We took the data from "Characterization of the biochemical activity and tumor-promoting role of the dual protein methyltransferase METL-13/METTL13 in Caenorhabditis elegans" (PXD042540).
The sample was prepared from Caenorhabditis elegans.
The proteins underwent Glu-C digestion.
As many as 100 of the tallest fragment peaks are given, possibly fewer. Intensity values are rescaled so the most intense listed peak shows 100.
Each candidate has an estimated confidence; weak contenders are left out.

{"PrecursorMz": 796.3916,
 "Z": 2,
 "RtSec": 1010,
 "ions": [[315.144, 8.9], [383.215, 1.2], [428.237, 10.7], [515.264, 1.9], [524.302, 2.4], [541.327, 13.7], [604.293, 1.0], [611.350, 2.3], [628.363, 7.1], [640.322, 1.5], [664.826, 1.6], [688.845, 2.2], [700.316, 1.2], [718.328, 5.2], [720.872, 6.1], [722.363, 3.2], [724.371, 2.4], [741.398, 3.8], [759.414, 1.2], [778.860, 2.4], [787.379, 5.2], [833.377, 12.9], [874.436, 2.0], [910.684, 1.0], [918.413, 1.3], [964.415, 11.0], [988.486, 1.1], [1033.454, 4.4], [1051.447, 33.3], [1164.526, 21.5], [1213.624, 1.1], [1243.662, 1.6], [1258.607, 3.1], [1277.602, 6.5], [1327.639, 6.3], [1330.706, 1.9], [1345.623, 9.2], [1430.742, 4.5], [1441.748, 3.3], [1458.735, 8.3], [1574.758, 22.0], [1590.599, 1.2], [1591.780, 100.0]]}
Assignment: TNVILSMDNSRNLD 75%; else TNVILSMDNNRSLD 10%
Observed mass: 1590.769 Da
Identified fragments for the leading candidate:
b5-NH3 524.302
b5 541.327
y5 604.293
b6-NH3 611.350
b6 628.363
b12-NH3(2+) 664.826
y12(2+) 688.845
b13-H2O(2+) 720.872
b7-H2O 741.398
b7 759.414
parent-H2O(2+) 787.379
y7 833.377
b8 874.436
y8 964.415
b9 988.486
y9-H2O 1033.454
y9 1051.447
y10 1164.526
y11 1277.602
b12-H2O 1327.639
a13 1430.742
b13 1458.735
parent 1591.780